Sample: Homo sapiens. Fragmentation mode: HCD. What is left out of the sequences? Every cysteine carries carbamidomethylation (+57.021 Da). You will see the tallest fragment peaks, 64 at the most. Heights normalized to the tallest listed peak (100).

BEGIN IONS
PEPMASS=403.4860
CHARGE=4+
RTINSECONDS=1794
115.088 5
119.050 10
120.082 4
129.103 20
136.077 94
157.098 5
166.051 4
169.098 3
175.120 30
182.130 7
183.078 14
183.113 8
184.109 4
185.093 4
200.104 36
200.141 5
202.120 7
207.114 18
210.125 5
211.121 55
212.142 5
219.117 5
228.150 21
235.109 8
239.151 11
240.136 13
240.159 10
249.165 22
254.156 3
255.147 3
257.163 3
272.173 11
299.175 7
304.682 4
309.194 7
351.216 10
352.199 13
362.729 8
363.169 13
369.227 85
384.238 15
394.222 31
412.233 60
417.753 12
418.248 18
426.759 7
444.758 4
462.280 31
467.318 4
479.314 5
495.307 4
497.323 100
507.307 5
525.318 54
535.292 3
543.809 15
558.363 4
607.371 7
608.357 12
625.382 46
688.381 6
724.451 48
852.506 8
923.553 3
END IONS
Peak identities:
| m/z | ion |
|---|---|
| 175.120 | y1 |
| 272.173 | y2 |
| 369.227 | y3 |
| 497.323 | y4 |
| 249.165 | y4^2 |
| 625.382 | y5 |
| 724.451 | y6 |
| 362.729 | y6^2 |
| 852.506 | y7 |
| 426.759 | y7^2 |
| 923.553 | y8 |
| 462.280 | y8^2 |
| 543.809 | y9^2 |
| 228.150 | b2 |
| 412.233 | b4 |
| 525.318 | b5 |
| 688.381 | b6 |
| 255.147 | y2-NH3 |
| 351.216 | y3-H2O |
| 352.199 | y3-NH3 |
| 479.314 | y4-H2O |
| 608.357 | y5-NH3 |
| 304.682 | y5-NH3^2 |
| 418.248 | y7-NH3^2 |
| 535.292 | y9-NH3^2 |
| 211.121 | b2-NH3 |
| 394.222 | b4-H2O |
| 507.307 | b5-H2O |
| 254.156 | b5-H2O^2 |
| 384.238 | a4 |
| 157.098 | internal PS-CO |
| 185.093 | internal PS |
| 200.104 | internal AQ |
| 207.114 | internal YA-CO |
| 235.109 | internal YA |
| 257.163 | internal QK |
| 299.175 | internal AQV |
| 363.169 | internal YAQ |
| 136.077 | imm(Y) |
Peptide: ARPSLYAQVQKPPR, probability 0.99
Modifications: none; Formula: C72H119N23O19; Calculated mass: 1609.9053 Da; Share of listed intensity explained: 84%; Backbone bonds with an ion: 11 of 13; Residues the ladder does not order: A1-R2, P3-S4